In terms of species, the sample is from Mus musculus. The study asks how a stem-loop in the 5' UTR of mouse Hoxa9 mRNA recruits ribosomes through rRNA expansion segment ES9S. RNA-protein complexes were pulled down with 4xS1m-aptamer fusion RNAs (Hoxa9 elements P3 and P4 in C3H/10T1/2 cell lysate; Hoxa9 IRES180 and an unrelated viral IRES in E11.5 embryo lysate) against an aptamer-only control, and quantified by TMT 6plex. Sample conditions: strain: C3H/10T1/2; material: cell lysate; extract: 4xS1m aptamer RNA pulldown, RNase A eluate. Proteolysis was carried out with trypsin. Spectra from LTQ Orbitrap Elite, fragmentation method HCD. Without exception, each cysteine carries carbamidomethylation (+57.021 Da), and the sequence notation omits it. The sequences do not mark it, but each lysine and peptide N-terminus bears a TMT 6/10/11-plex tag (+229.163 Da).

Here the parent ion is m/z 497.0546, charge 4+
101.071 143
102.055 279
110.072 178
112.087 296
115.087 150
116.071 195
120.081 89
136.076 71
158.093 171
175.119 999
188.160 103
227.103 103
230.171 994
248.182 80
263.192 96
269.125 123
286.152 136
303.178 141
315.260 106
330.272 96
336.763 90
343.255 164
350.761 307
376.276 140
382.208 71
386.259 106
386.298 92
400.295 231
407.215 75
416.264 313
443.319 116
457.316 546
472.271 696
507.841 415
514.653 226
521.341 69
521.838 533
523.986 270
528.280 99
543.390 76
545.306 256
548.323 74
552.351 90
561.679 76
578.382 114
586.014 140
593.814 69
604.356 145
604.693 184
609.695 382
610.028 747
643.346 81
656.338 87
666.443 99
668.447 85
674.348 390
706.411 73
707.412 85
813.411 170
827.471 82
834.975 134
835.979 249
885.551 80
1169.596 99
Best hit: LKVNELREELQR (prob. 99%)
Modified residues: only the fixed ones | Elemental formula: C81[13C]8H155N23[15N]2O25 | Calculated mass: 1984.1835 Da | Precursor mass error: +2.9 ppm | Share of listed intensity explained: 59% | Backbone bonds with an ion: 11 of 11 | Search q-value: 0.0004 | Protein: Heterogeneous nuclear ribonucleoprotein U-like protein 1 (Hnrnpul1, Q8VDM6) | Location: 6-17 | Taxon: Mus musculus | Measured neutral mass: 1984.189 Da | Order taken from the database: none
Interpreted peaks:
101.071  imm(Q)
102.055  imm(E)
112.087  imm(R-NH3)
158.093  y(1)-NH3+
175.119  y(1)+
230.171  tag ion
286.152  y(2)-NH3+
303.178  y(2)+
315.260  a(1)+
343.255  b(1)+
350.761  b(2)++
400.295  b(3)++
407.215  y(6)-NH3++
416.264  y(3)+
457.316  b(4)++
472.271  y(7)++
521.838  b(5)++
523.986  b(9)+++
528.280  y(4)-NH3+
545.306  y(4)+
548.323  y(11)+++
561.679  b(10)+++
578.382  b(6)++
593.814  y(9)++
643.346  y(10)++
656.338  y(5)-H2O+
674.348  y(5)+
1169.596  y(9)-NH3+